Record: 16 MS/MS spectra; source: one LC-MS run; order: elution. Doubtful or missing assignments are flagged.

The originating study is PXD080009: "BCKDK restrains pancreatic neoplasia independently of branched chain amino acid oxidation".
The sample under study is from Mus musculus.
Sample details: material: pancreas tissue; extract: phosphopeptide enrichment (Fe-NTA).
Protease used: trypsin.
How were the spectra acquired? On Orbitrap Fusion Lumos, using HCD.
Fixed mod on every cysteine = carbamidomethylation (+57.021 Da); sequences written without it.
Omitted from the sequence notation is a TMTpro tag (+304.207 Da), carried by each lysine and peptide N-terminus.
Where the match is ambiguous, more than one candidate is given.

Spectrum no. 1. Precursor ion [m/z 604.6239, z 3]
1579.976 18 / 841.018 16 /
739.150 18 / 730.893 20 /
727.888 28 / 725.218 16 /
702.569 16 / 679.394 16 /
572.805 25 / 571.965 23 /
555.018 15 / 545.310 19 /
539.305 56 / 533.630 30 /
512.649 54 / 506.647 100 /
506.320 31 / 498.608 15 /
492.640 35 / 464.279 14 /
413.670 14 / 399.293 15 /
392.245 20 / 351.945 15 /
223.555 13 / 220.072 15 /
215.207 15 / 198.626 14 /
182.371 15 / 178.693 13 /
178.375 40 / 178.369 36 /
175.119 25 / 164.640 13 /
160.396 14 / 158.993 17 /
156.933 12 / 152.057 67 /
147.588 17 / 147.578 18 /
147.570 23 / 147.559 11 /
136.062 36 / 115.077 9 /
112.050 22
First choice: unknown
Measured neutral mass: 1810.850 Da

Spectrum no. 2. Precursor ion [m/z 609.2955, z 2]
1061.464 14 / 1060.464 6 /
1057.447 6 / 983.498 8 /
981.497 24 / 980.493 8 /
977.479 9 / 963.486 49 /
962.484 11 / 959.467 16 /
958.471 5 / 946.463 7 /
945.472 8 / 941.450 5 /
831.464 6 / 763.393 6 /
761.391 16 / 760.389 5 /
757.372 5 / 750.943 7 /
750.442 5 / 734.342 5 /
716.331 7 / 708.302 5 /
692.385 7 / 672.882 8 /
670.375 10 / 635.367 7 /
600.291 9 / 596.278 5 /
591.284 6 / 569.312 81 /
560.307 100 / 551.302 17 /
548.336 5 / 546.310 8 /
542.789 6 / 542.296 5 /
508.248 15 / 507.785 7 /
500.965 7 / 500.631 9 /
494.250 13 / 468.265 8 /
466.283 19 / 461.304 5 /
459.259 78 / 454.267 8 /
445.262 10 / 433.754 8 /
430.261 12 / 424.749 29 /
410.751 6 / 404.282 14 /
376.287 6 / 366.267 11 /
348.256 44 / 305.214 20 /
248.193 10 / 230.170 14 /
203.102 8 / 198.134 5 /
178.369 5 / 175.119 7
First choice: not identified
Measured neutral mass: 1216.576 Da

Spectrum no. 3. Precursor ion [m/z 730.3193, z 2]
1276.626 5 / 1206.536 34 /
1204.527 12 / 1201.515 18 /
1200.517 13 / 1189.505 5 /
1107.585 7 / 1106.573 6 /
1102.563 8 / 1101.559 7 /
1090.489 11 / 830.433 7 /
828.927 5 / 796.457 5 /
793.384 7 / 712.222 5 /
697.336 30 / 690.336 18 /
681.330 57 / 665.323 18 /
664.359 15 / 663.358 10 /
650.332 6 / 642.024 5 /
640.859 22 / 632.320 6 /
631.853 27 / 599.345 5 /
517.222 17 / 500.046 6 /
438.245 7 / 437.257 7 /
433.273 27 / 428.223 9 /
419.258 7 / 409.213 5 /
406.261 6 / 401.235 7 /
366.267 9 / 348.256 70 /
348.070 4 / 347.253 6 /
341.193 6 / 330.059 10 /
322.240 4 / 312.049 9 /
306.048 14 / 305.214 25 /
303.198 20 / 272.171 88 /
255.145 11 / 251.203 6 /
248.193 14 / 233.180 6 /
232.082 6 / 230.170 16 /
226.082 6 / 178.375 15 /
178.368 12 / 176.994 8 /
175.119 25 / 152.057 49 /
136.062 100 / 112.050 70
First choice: NMDQGGGGS(ph)PR
Reliability: very likely, 90%
Error: -0.5 ppm
Intensity explained: 26%
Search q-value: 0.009
Source protein: Ubiquitin carboxyl-terminal hydrolase 24 (Usp24, B1AY13)
Protein positions: 1932-1942
Measured neutral mass: 1458.624 Da
What each peak is:
272.17	y2
681.33	p-H3PO4++
697.34	y8-H3PO4
175.12	y1
305.21	intact tag
665.32	b3
255.15	y2-NH3
1090.49	b9-H3PO4
793.38	b4
419.26	b1
341.19	y3-H3PO4

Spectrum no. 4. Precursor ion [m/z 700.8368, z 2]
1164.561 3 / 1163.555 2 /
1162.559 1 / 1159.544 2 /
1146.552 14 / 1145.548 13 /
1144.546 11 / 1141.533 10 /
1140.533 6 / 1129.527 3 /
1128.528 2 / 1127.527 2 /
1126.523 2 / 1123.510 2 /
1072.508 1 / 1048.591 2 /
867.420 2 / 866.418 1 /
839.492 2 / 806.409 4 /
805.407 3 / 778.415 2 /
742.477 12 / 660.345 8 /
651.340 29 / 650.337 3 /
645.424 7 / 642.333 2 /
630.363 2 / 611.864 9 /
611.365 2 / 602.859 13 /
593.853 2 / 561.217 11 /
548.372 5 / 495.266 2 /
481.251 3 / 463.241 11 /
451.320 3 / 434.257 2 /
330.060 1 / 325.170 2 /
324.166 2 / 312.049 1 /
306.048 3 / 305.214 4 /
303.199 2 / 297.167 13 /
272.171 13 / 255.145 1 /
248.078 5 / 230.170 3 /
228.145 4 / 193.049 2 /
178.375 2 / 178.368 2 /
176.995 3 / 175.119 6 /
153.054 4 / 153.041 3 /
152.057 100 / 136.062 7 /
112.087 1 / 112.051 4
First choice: no peptide assigned
Measured neutral mass: 1399.659 Da

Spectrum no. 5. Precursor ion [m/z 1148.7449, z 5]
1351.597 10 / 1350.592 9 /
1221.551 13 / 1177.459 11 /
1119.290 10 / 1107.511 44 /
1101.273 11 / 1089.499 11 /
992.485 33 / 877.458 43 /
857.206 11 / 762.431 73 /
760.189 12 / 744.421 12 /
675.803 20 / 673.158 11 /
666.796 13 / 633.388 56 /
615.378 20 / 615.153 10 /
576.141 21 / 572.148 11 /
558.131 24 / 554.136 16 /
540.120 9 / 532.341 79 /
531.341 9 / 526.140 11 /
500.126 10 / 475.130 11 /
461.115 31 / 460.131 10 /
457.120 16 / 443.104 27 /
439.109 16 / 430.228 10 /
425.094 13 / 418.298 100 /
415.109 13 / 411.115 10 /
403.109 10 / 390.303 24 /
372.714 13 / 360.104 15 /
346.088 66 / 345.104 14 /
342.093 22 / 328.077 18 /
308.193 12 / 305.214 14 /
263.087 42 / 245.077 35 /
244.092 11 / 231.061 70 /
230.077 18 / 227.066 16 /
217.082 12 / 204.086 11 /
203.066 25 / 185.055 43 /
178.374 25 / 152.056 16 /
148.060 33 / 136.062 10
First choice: no reliable match
Measured neutral mass: 5738.688 Da

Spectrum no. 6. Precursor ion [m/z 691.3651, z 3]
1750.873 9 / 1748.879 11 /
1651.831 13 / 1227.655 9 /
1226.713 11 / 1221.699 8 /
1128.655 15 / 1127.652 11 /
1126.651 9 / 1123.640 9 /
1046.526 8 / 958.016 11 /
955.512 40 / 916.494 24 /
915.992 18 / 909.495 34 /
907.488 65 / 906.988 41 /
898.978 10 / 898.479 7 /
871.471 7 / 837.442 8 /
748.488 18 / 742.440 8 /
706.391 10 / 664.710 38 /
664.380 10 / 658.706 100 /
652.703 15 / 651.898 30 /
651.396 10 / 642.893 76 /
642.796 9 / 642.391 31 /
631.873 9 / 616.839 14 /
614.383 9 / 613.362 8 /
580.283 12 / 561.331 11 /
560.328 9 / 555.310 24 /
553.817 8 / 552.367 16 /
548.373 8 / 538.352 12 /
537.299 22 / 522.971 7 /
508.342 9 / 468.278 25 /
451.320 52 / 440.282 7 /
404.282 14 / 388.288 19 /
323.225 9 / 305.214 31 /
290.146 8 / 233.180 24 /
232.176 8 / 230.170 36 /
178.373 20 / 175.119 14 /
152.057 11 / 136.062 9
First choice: YSPGQLRGS(ph)QYK
Reliability: very likely, 95%
Error: -0.7 ppm
Intensity explained: 26%
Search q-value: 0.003
Source protein: Matrix-remodeling-associated protein 7 (Mxra7, Q9CZH7)
Protein positions: 117-128
Measured neutral mass: 2071.073 Da
What each peak is:
658.71	p-H3PO4+++
451.32	y1
305.21	intact tag
468.28	b1
555.31	b2
537.30	b2-H2O
616.84	b9-H3PO4++
614.38	y2
742.44	y3
837.44	b5
553.82	b7++
440.28	a1

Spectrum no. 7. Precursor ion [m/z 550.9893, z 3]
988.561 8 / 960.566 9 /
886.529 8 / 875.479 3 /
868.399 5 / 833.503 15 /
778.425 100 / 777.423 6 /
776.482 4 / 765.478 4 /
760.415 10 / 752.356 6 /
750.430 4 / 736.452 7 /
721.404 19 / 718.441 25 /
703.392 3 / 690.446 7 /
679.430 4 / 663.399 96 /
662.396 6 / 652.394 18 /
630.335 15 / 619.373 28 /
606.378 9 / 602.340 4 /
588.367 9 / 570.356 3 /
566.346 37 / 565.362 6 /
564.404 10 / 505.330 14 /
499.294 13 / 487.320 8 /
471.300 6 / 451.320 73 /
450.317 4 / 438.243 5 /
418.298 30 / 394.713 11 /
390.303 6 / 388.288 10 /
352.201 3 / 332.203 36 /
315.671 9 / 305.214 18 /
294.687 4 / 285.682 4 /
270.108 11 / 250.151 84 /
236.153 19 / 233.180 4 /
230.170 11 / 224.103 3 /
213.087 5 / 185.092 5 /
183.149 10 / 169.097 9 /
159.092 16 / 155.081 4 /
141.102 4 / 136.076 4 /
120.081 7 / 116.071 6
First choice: none found
Measured neutral mass: 1649.946 Da

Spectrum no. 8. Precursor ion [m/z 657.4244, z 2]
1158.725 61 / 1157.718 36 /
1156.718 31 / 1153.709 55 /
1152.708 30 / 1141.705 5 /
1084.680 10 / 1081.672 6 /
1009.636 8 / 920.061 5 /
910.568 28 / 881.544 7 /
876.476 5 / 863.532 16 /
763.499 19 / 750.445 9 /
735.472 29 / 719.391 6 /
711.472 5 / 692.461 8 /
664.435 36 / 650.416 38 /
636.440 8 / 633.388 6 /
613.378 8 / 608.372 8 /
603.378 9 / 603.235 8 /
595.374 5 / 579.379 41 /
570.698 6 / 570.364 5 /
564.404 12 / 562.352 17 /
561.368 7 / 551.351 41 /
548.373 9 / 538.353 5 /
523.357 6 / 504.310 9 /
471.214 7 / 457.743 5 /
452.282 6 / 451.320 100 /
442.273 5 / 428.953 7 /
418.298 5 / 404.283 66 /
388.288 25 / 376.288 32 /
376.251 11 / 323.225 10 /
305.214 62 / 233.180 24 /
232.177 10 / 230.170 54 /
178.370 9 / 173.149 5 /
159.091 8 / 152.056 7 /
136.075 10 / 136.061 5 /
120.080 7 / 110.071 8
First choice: unassigned
Measured neutral mass: 1312.834 Da

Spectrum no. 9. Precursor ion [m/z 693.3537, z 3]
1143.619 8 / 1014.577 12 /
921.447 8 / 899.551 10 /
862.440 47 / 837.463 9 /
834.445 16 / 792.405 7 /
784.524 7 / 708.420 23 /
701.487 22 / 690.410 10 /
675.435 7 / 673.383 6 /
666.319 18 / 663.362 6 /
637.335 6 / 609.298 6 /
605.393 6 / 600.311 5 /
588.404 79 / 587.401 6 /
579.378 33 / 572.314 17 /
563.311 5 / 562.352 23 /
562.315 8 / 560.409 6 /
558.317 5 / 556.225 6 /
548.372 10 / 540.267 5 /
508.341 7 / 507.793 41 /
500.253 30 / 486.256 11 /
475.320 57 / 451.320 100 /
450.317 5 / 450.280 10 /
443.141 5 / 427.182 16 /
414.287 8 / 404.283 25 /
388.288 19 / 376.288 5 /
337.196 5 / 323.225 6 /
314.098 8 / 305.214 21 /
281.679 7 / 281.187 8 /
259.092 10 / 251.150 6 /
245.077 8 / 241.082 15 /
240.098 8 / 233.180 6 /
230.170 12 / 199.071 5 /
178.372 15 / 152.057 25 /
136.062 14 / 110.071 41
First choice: VAILT(ph)DDEEEQK
Reliability: near certain, 99%
Error: -4.1 ppm
Intensity explained: 49%
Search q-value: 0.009
Source protein: Major facilitator superfamily domain-containing protein 6 (Mfsd6, Q8CBH5)
Protein positions: 7-18
Measured neutral mass: 2077.039 Da
What each peak is:
451.32	y1
588.40	b3
475.32	b2
579.38	y2
404.28	b1
708.42	y3
562.35	y2-NH3
701.49	b4
305.21	intact tag
241.08	int(EE-H2O)
1014.58	b7-H3PO4
259.09	int(EE)
690.41	y3-H2O
899.55	b6-H3PO4
837.46	y4
1143.62	b8-H3PO4
245.08	int(DE)
784.52	b5-H3PO4
281.68	y2-NH3++
560.41	a3
376.29	a1

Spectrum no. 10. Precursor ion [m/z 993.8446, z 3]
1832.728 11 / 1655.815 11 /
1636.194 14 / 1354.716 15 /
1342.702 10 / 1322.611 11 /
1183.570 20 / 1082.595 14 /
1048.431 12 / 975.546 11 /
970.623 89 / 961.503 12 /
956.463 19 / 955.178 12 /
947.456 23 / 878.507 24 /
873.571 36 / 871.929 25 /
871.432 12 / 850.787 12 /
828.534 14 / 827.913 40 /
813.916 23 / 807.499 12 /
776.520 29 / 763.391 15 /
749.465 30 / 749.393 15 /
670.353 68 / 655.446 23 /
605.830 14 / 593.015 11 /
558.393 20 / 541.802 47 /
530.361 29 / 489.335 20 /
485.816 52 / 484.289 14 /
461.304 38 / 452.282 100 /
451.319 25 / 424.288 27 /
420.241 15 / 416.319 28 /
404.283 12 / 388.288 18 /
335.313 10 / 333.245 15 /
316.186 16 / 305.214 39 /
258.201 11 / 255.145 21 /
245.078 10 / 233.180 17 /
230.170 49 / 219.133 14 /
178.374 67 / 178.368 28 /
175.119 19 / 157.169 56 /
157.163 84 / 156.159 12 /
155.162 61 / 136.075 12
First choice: unknown
Measured neutral mass: 2978.512 Da

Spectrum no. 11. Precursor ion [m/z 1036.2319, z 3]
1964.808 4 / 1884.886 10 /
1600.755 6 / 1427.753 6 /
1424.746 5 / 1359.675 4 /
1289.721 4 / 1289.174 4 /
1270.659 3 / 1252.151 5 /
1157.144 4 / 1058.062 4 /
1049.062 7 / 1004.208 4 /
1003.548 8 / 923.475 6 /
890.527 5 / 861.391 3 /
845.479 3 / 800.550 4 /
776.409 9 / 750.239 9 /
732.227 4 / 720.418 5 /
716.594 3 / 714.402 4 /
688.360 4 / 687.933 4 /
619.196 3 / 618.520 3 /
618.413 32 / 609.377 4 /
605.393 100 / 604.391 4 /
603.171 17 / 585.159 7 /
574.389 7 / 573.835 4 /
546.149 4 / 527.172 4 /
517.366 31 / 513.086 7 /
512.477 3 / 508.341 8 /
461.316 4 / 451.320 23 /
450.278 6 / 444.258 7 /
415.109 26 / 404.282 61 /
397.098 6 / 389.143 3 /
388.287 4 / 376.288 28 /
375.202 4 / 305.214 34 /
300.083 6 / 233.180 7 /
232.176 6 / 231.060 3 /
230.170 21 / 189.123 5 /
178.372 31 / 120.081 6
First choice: VLTPTQVMNRPSSISWDGLDPGK
Reliability: very likely, 90%
Error: -1.3 ppm
Intensity explained: 50%
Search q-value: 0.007
Source protein: Phosphatidylethanolamine-binding protein 1 (Pebp1, P70296)
Protein positions: 40-62
Measured neutral mass: 3105.674 Da
What each peak is:
605.39	y3
404.28	b1
305.21	intact tag
618.41	b3
517.37	b2
376.29	a1
451.32	y1
508.34	y2
890.53	y6
720.42	y4
714.40	b10-NH3++
389.14	int(SWD)

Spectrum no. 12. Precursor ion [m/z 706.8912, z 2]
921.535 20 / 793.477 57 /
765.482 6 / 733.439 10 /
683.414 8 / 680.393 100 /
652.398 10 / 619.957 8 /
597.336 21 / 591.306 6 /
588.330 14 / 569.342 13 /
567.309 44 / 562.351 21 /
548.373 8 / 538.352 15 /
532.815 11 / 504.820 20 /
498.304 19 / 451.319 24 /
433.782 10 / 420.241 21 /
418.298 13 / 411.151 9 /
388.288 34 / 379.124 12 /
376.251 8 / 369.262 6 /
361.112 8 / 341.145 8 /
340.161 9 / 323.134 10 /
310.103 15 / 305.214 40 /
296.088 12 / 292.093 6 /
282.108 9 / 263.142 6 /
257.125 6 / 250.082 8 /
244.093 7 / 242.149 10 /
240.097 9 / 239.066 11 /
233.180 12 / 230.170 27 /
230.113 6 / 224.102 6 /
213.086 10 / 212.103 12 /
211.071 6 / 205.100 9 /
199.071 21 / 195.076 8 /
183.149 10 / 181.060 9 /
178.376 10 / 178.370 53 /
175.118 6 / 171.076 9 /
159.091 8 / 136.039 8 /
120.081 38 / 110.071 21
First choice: unidentified
Measured neutral mass: 1411.768 Da

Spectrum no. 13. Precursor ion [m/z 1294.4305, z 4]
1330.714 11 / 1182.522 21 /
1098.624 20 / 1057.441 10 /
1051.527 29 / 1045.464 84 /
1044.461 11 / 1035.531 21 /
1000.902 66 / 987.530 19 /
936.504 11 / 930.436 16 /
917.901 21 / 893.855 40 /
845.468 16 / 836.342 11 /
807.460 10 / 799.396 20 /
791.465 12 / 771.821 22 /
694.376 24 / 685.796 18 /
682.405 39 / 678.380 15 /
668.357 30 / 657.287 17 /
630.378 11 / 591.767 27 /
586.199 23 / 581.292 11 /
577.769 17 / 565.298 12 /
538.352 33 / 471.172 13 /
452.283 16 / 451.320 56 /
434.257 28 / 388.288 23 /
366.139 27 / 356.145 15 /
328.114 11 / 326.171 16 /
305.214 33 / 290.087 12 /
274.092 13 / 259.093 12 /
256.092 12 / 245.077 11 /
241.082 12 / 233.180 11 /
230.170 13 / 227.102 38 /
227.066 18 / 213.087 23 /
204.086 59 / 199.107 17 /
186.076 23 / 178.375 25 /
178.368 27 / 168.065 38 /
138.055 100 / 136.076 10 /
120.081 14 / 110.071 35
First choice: unknown
Measured neutral mass: 5173.693 Da

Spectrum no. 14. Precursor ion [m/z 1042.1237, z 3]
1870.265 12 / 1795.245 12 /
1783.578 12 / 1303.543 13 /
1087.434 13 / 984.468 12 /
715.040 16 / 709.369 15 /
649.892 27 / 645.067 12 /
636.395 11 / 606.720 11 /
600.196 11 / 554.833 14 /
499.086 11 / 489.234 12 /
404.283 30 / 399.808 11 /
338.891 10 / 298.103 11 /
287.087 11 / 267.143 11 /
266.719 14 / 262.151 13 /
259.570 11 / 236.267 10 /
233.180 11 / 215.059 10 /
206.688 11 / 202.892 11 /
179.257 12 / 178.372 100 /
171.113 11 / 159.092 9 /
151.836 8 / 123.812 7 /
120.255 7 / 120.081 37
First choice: none found
Measured neutral mass: 3123.349 Da

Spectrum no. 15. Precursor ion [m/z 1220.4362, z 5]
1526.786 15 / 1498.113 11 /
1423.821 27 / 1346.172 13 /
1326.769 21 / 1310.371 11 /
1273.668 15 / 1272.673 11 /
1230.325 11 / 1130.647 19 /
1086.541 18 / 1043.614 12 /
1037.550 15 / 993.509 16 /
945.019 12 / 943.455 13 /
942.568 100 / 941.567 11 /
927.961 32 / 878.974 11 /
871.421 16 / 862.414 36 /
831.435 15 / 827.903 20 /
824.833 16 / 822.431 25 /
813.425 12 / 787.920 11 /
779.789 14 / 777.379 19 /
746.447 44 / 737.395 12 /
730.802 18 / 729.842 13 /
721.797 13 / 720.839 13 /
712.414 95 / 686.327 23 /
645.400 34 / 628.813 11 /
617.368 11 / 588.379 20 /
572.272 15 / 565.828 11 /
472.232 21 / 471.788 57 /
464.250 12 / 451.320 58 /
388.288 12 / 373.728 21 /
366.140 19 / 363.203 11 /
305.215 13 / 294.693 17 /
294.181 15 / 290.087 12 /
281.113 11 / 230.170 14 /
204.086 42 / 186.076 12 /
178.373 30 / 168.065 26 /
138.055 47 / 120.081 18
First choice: none found
Measured neutral mass: 6097.145 Da

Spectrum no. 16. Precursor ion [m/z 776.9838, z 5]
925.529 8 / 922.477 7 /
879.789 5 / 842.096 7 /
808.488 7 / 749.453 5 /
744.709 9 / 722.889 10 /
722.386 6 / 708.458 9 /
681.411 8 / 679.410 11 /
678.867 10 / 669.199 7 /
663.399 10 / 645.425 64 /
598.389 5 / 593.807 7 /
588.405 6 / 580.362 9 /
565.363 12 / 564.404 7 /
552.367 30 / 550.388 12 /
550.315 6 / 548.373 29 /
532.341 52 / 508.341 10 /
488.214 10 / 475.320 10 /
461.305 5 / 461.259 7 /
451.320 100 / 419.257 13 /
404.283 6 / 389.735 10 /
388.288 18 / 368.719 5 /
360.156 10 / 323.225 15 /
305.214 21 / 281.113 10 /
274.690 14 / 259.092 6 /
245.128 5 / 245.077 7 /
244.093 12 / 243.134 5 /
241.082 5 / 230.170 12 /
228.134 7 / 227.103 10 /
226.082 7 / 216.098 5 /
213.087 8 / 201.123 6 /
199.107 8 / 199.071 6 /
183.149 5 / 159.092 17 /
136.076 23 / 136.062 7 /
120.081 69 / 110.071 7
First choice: no peptide assigned
Measured neutral mass: 3879.883 Da